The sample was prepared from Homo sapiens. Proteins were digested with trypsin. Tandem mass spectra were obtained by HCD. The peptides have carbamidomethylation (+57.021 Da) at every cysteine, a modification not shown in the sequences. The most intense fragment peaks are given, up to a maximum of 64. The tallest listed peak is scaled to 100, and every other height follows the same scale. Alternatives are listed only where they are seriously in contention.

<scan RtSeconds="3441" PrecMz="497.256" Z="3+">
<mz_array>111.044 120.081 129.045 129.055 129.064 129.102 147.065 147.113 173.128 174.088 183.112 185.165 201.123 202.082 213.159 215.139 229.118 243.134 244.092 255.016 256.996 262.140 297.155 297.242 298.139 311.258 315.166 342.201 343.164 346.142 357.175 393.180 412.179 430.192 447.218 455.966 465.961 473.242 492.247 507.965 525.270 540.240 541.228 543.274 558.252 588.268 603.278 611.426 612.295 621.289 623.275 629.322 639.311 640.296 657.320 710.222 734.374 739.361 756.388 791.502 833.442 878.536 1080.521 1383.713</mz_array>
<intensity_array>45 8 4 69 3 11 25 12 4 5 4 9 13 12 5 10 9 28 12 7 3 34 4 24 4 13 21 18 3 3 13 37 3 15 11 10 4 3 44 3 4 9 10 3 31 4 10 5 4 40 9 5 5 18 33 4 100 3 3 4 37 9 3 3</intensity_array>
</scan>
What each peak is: 734.37 y6, 492.25 y4, 621.29 y5, 833.44 y7, 393.18 y3, 262.14 y2, 657.32 b6, 558.25 b5, 243.13 int. LE, 315.17 b3, 342.20 int. VLE, 640.30 b6-NH3, 430.19 b4, 357.18 int. LDQ, 201.12 int. SL, 147.11 y1, 202.08 b2, 244.09 int. DQ, 129.10 y1-H2O, 603.28 y5-H2O, 215.14 int. LE-CO, 541.23 b5-NH3, 540.24 b5-H2O, 185.17 int. VL-CO, 229.12 int. LD, 174.09 a2, 639.31 b6-H2O, 213.16 int. VL, 629.32 a6, 297.16 b3-H2O, 173.13 int. SL-CO, 183.11 int. SL-H2O, 298.14 b3-NH3, 739.36 b7-NH3, 473.24 int. LEVM, 346.14 int. VMD, 412.18 b4-H2O, 756.39 b7
Sequence: NSLDQVVLEVMDK (99%)
Mods: none
Chemical formula: C63H108N16O23S
Calculated mass: 1488.7494 Da
Share of listed intensity explained: 69%
Backbone bonds with an ion: 11 of 12
Protein: Protein TESPA1 (TESPA1, A2RU30)
Position in protein: 310-322
Order not shown by the fragments: N1-S2